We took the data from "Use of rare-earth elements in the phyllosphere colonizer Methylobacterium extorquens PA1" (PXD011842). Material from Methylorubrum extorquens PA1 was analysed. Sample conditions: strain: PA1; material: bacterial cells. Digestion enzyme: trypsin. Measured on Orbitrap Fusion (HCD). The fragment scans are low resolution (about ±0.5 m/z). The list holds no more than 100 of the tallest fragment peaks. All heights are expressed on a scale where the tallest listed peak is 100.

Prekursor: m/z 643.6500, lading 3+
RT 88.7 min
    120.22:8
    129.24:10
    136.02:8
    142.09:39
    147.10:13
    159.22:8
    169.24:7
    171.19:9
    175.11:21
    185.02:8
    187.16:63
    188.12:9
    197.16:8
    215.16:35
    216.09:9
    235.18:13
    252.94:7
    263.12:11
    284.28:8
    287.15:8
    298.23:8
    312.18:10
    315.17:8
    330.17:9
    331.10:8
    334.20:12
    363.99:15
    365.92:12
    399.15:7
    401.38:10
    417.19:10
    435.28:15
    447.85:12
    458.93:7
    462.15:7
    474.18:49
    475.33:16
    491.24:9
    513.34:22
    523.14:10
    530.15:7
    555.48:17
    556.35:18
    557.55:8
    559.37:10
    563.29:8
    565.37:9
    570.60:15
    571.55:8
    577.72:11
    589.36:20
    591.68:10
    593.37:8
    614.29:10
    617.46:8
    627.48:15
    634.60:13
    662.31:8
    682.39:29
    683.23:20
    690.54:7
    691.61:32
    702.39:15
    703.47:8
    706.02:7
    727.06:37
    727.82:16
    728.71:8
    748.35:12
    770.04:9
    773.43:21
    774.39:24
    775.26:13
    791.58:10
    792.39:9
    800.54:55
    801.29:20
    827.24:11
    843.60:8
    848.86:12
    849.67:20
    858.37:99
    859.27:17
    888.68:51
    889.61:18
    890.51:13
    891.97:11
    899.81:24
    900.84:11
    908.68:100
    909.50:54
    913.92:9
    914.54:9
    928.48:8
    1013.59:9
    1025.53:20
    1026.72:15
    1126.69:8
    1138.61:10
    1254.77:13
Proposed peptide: ITDFAQDLHDALDGLER (99%)
Molecular formula: C83H129N23O30
Calculated monoisotopic mass: 1927.9276 Da
Intensity explained: 45%
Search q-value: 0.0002
Organism: Methylorubrum extorquens
Precursor neutral mass: 1927.928 Da
Stretches of unproven order: H9-D10, L15-E16
Peak labels: F immonium 120.22; y1+ 175.11; a2+ 187.16; b2-H2O+ 197.16; b2+ 215.16; y2-NH3+ 287.15; b3-H2O+ 312.18; b3+ 330.17; y3+ 417.19; y4+ 474.18; y4+ M+1 475.33; y9++ 513.34; y5+ 589.36; b11++ 614.29; y11++ 627.48; y12++ 691.61; y6+ 702.39; y6+ M+1 703.47; y13++ 727.06; y7+ 773.43; b7-NH3+ 774.39; b7-NH3+ M+1 775.26; y14++ 800.54; y15++ 858.37; y16++ 908.68; y9+ 1025.53; y9+ M+1 1026.72; y10+ 1138.61